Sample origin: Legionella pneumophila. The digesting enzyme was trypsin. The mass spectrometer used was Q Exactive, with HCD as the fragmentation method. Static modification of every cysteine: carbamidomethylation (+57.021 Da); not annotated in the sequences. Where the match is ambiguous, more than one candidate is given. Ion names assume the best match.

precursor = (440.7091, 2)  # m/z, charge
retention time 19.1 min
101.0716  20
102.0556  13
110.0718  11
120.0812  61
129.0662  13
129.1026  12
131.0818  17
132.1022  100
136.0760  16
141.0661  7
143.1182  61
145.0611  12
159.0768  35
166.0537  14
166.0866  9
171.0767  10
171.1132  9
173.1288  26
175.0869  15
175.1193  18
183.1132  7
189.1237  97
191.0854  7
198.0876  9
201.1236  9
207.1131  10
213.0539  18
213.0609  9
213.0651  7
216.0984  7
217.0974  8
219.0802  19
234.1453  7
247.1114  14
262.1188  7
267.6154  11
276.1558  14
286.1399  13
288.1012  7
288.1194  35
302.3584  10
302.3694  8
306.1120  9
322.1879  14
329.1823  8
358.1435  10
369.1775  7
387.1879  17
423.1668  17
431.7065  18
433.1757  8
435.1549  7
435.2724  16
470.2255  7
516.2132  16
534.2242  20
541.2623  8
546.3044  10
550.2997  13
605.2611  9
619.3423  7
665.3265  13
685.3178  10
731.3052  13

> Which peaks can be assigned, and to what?
y1+ 132.1022, y2+ 189.1237, y3+ 276.1558, b2+ 159.0768, b3+ 288.1194, b4+ 387.1879, b5+ 534.2242, b6+ 605.2611, y2-H2O+ 171.1132, y4-H2O+ 329.1823, b2-H2O+ 141.0661, b4-H2O+ 369.1775, b5-CH4SO+ 470.2255, b5-H2O+ 516.2132, b6-CH4SO+ 541.2623, b8-CH4SO+ 685.3178, b8-H2O+ 731.3052, a2+ 131.0818, p-H2O++ 431.7065, int. ASG-H2O 198.0876, int. ASG 216.0984, int. GEV 286.1399, int. M(+15.99)AS-H2O 288.1012, int. M(+15.99)AS 306.1120, int. GEVM(+15.99) 433.1757, E immonium 102.0556

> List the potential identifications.
* TGEVM(+15.99)ASGL	firm, 99%